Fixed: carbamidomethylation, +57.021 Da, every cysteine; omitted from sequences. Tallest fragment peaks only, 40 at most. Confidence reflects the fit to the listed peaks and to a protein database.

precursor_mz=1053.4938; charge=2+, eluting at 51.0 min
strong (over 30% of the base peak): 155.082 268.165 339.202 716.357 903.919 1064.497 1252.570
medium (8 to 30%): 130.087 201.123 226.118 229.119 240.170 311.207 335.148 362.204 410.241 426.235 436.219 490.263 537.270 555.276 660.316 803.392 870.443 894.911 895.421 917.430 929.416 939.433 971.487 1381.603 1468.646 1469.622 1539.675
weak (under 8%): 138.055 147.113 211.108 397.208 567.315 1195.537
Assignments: 130.087 = y1-NH3, 147.113 = y1, 155.082 = PG internal, 201.123 = a2, 211.108 = b2-H2O, 226.118 = APG internal, 229.119 = b2, 268.165 = VAP internal, 339.202 = APGL internal, 362.204 = y3, 397.208 = b4, 426.235 = PGLAS internal, 436.219 = b5-H2O, 490.263 = y4, 555.276 = PGLASE internal, 567.315 = b6, 716.357 = y6, 803.392 = y7, 894.911 = y17-H2O(2+), 895.421 = y17-H2O(2+) iso1, 903.919 = y17(2+), 917.430 = y8, 939.433 = y18(2+), 1064.497 = y9, 1195.537 = y10, 1252.570 = y11, 1381.603 = y12, 1468.646 = y13, 1539.675 = y14
Peptide call: EVAPGLASEGMFNSPEQSQK (0.99)
Theoretical neutral mass: 2104.9735 Da; Share of listed intensity explained: 81%; Cleavages seen: 15 of 19; Protein: Glutathione hydrolase (GGT1, A0ABI7Z0N0); Residues the ladder does not order: E1-V2, G5-L6, P15-E16, S18-Q19

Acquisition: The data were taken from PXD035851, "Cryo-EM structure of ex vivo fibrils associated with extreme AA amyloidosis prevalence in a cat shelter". organism=Felis catus. Sample conditions: strain: domestic short hair; material: kidney; health: AA amyloidosis with renal failure; setting: animal shelter. The digesting enzyme was trypsin. For these measurements the instrument was Q Exactive and fragmentation was done by HCD.